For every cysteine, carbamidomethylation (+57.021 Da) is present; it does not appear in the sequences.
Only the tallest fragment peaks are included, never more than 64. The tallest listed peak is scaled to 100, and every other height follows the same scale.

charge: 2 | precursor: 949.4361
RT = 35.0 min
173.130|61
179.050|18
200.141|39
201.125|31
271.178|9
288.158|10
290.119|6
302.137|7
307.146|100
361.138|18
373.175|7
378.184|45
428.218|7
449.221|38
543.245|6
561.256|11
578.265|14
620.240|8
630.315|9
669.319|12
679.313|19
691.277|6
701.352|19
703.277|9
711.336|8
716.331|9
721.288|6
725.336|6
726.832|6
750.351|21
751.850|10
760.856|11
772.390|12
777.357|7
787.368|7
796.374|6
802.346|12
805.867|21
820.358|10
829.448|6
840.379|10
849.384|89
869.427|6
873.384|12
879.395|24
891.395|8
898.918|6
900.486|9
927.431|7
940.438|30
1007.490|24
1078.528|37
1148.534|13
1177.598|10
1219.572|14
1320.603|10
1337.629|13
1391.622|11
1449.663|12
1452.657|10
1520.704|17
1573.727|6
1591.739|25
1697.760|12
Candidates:
  TVSGTDCVAKEATEAAKC (confident, 99%)
Formula: C75H128N22O31S2
Calculated mass: 1896.8557 Da
Bond coverage: 17 of 17
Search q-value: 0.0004
From protein: Alpha-2-HS-glycoprotein (AHSG, P02765)
Protein's organism: Homo sapiens
Measured neutral mass: 1896.858 Da
Specificity: one end was not made by the enzyme
Stretches of unproven order: none
Assignments:
179.050: y1
307.146: y2
378.184: y3
449.221: y4
578.265: y5
679.313: y6
750.351: y7
879.395: y8
1007.490: y9
1078.528: y10
1177.598: y11
1337.629: y12
669.319: y12++
1452.657: y13
726.832: y13++
777.357: y14++
805.867: y15++
1697.760: y16
849.384: y16++
898.918: y17++
201.125: b2
288.158: b3
561.256: b6
721.288: b7
820.358: b8
891.395: b9
1148.534: b11
1219.572: b12
1449.663: b14
725.336: b14++
1520.704: b15
760.856: b15++
1591.739: b16
796.374: b16++
290.119: y2-NH3
840.379: y16-H2O++
428.218: b5-H2O
543.245: b6-H2O
703.277: b7-H2O
802.346: b8-H2O
873.384: b9-H2O
716.331: b14-H2O++
751.850: b15-H2O++
1573.727: b16-H2O
787.368: b16-H2O++
173.130: a2
940.438: precursor-H2O++
200.141: AK internal
271.178: AAK internal
302.137: EAT internal
361.138: SGTD internal
373.175: ATEA internal

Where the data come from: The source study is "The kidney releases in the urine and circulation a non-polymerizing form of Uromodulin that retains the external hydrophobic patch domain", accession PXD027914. Taxon: Homo sapiens. Sample conditions: method: Orbitrap Fusion Lumos, chymotrypsin digest, EThcD. Peptides were generated by digestion with chymotrypsin. Fragmentation = HCD.